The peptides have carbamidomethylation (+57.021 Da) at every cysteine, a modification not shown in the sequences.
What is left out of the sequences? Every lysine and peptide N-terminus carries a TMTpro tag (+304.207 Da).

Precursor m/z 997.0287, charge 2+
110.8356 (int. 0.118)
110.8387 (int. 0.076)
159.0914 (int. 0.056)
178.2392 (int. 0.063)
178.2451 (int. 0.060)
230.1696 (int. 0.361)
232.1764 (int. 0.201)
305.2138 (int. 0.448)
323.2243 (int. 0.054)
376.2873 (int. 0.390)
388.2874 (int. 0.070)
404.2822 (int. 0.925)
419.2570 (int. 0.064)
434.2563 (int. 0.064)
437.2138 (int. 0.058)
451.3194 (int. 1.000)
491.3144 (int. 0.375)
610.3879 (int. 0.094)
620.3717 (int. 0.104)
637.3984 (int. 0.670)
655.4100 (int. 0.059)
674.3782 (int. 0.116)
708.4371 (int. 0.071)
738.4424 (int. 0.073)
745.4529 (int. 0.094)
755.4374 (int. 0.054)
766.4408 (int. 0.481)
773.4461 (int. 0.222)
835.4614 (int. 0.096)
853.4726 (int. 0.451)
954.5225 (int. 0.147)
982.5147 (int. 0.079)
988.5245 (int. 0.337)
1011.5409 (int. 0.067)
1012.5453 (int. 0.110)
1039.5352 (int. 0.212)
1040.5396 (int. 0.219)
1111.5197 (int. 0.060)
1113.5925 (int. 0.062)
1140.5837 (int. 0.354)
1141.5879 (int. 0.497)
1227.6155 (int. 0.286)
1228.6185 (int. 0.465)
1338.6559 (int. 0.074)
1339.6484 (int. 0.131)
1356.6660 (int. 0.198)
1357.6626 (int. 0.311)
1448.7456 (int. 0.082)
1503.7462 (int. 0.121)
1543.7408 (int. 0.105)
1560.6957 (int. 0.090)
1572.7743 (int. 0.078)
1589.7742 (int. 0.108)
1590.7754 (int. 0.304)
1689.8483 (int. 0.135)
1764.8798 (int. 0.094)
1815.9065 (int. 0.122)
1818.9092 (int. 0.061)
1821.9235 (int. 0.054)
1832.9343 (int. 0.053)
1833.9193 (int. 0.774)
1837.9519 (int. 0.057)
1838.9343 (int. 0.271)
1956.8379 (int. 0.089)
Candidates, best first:
- VSFQSTGESEWK, probability 99%
Elemental formula: C77[13C]14H139N17[15N]4O28
Theoretical neutral mass: 1992.0450 Da
Intensity explained: 59%
Backbone bonds with an ion: 10 of 11
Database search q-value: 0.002
From protein: Complement component 1 Q subcomponent-binding protein, mitochondrial (C1QBP, Q07021)
Organism: Homo sapiens
Neutral mass: 1992.043 Da
Peptide ends: one end was not made by the enzyme
Residues the ladder does not order: F3-Q4
Explained peaks: 159.0914 = imm(W); 305.2138 = tag ion; 376.2873 = a1; 404.2822 = b1; 451.3194 = y1; 491.3144 = b2; 610.3879 = a3; 620.3717 = b3-H2O; 637.3984 = y2; 738.4424 = a4; 766.4408 = b4; 835.4614 = b5-H2O; 853.4726 = b5; 954.5225 = b6; 982.5147 = y5; 1011.5409 = b7; 1039.5352 = y6; 1040.5396 = y6 iso1; 1140.5837 = b8; 1141.5879 = b8 iso1; 1227.6155 = b9; 1338.6559 = b10-H2O; 1356.6660 = b10; 1357.6626 = b10 iso1; 1589.7742 = y11

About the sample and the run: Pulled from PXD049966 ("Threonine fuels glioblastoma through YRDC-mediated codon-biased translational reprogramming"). The sample was taken from Homo sapiens. The enzyme used for digestion was trypsin. The mass spectrometer used was Orbitrap Fusion Lumos, with HCD as the fragmentation method.